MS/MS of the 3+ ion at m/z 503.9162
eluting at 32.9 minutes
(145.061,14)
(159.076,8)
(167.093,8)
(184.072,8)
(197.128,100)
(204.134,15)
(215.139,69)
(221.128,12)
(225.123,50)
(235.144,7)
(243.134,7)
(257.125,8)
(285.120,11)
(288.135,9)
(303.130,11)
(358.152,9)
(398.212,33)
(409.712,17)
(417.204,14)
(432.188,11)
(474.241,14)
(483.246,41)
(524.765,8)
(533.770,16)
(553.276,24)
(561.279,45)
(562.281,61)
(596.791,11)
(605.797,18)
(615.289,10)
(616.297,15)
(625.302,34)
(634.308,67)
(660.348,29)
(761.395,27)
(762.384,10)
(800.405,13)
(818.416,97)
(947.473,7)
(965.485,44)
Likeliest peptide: ELGSGTFGTVYH[+57.0215]GK [moderate, 75%]
Neutral mass: 1508.727 Da
Ions assigned:
145.061: int GS
159.076: int GT
204.134: y2
215.139: a2
225.123: b2-H2O
243.134: b2
303.130: int GSGT
358.152: int YH[+57.0215]
398.212: y3
409.712: y7++
474.241: y8-H2O++
483.246: y8++
524.765: y9-H2O++
533.770: y9++
553.276: y10-H2O++
561.279: y4
562.281: y10++
596.791: y11-H2O++
605.797: y11++
625.302: y12-H2O++
634.308: y12++
660.348: y5
761.395: y6
800.405: y7-H2O
818.416: y7
947.473: y8-H2O
965.485: y8

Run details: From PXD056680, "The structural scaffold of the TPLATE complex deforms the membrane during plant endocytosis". Sampled organism(s): Arabidopsis thaliana. The sample was digested using trypsin.